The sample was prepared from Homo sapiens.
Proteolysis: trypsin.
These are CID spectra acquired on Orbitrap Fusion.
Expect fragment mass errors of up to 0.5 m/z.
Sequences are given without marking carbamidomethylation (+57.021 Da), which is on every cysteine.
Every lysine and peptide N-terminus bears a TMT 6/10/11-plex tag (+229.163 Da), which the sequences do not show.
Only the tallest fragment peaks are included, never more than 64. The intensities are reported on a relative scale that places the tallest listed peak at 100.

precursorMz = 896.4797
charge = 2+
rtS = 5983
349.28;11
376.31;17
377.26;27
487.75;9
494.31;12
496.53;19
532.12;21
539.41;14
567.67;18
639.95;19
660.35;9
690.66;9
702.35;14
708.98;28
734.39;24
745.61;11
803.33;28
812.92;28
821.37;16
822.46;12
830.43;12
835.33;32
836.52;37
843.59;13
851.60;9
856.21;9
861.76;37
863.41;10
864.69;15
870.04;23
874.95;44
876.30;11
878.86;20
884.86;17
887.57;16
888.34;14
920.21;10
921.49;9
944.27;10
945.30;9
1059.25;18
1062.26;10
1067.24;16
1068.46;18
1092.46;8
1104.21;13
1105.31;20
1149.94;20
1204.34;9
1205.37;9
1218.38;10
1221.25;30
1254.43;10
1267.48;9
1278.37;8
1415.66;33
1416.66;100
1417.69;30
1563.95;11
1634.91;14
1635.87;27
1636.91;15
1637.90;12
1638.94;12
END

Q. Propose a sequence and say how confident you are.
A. FPTLCNQYYK
Reliability: 0.99
Could also be: nothing close

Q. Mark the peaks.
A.
y1 376.31
y2 539.41
y3 702.35
y4 830.43
y9 1415.66
b1 377.26
b9 1416.66
a1 349.28
p-H2O++ 887.57
b9 M+1 1417.69

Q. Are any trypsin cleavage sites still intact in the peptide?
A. Zero missed sites.

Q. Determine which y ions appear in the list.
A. y1, y2, y3, y4 and y9.